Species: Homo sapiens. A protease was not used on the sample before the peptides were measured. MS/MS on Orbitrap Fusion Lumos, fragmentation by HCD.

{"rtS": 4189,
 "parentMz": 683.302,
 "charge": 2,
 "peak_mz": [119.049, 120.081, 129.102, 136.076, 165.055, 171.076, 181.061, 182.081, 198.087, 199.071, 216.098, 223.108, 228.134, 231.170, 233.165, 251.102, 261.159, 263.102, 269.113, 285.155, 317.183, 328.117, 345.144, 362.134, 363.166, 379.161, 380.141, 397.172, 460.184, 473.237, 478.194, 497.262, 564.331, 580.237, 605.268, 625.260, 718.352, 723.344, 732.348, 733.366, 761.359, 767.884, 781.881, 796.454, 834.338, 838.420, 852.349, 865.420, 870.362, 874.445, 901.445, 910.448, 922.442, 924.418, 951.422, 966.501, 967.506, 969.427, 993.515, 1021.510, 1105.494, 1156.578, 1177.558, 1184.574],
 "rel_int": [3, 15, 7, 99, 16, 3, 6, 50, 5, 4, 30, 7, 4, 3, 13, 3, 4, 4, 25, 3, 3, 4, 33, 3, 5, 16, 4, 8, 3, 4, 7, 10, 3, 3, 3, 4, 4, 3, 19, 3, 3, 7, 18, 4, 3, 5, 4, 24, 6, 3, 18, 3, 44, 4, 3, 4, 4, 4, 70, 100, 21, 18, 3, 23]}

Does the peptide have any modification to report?
No modifications to list.

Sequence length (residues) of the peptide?
12 residues long.

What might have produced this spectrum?
1. SQFDFSTGVQSY (prob. 99%)

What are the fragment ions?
[(120.08, "Imm-F"), (136.08, "Imm-Y"), (182.08, "y1"), (198.09, "b2-H2O"), (199.07, "b2-NH3"), (216.10, "b2"), (251.10, "y2-H2O"), (269.11, "y2"), (285.16, "internal-GVQ"), (363.17, "b3"), (379.16, "y3-H2O"), (380.14, "y3-NH3"), (397.17, "y3"), (460.18, "b4-H2O"), (478.19, "b4"), (625.26, "b5"), (852.35, "b8-H2O"), (870.36, "b8"), (951.42, "b9-H2O"), (969.43, "b9")]
Apparently also in the isolation window: FIFREGDGVYY [z=2] - b2 261.16, y2 345.14, b4 564.33, b7 865.42, b8 922.44, b9 1021.51, y9 1105.49, b10 1184.57